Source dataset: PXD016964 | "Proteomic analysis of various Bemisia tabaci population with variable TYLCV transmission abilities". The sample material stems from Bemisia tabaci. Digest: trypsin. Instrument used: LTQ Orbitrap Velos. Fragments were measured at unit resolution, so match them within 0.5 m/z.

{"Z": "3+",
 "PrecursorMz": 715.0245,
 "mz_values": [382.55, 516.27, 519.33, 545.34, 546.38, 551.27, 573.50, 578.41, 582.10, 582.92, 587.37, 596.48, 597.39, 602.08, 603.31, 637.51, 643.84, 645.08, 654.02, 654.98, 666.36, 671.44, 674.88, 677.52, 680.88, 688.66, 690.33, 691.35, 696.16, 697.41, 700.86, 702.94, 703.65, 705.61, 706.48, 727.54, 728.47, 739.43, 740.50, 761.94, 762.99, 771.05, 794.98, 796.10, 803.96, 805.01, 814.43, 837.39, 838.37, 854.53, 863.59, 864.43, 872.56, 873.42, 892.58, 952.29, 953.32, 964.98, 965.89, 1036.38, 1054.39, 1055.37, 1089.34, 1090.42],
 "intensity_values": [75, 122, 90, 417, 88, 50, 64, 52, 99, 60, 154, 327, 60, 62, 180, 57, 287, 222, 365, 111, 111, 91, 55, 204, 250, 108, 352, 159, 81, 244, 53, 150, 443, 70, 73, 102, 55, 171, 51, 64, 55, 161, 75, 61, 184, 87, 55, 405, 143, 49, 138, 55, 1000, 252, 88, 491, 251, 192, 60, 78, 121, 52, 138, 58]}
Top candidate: LTGKHETSSIHDFSSGVANR
Confidence: near certain
Intensity explained: 66%
Bonds covered: 14 of 19
Protein: Glutamine synthetase (BEMITA_LOCUS6717, A0A7S5HG41)
Residues: 306-325
Organism: Bemisia tabaci
Observed mass: 2142.052 Da
Order not fixed by the main ion series: G3-K4, S9-I10, G16-V17, A18-R20
What each peak is: 516.27 = y5; 603.31 = y6; 690.33 = y7; 837.39 = y8; 952.29 = y9; 1089.34 = y10; 545.34 = y10^2; 688.66 = y13^2; 739.43 = y14^2; 803.96 = y15^2; 872.56 = y16^2; 582.10 = y16^3; 964.98 = y18^2; 643.84 = y18^3; 677.52 = y19^3; 666.36 = b6; 854.53 = b8; 1054.39 = b10; 596.48 = b11^2; 654.02 = b12^2; 727.54 = b13^2; 771.05 = b14^2; 814.43 = b15^2; 892.58 = b17^2; 794.98 = y15-18^2; 587.37 = b11-18^2; 761.94 = b14-18^2; 691.35 = y7+i; 838.37 = y8+i; 953.32 = y9+i; 1055.37 = b10+i; 1090.42 = y10+i